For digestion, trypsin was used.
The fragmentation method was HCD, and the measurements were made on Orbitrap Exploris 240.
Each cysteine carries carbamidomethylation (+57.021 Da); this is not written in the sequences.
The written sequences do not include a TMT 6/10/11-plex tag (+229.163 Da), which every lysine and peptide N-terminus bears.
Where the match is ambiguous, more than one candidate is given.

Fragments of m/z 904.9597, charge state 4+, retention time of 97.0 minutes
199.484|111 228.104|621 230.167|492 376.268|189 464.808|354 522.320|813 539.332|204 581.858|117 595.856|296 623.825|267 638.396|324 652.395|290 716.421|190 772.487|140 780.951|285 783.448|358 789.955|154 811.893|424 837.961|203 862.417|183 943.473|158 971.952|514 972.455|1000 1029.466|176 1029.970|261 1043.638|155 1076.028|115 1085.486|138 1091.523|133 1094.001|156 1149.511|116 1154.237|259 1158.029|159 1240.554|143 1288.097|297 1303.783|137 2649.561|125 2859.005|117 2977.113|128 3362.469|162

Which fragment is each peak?
376.27 = y1 +K | 539.33 = y2 +Y | 783.45 = y4 +PF | 943.47 = y5 +C | 623.83 = y7^2+ +RF | 971.95 = y13^2+ | 1029.47 = y14^2+ +N[Deamidated] | 464.81 = b4^2+ | 1043.64 = b5 +D | 522.32 = b5^2+ | 595.86 = b6^2+ +F | 1303.78 = b7 +L | 652.40 = b7^2+ | 716.42 = b8^2+ +Q | 837.96 = b10^2+ +QN[Deamidated] | 230.17 = tag ion | 972.46 = y13^2+ 13C | 1029.97 = y14^2+ 13C

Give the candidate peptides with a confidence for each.
LIKDDFLQQN[Deamidated]GYTPYDRFCPFYK - probable

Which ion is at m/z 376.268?
The ion y1 gives the peak at m/z 376.268; it corresponds to the last residue (K), charge 1+.

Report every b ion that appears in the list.
b4, b5, b6, b7, b8 and b10.

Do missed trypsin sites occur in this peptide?
Count: 2. Location: after K3 and R17.

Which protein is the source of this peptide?
V-type proton ATPase catalytic subunit A (Atp6v1a, P50516), residues 514 to 536.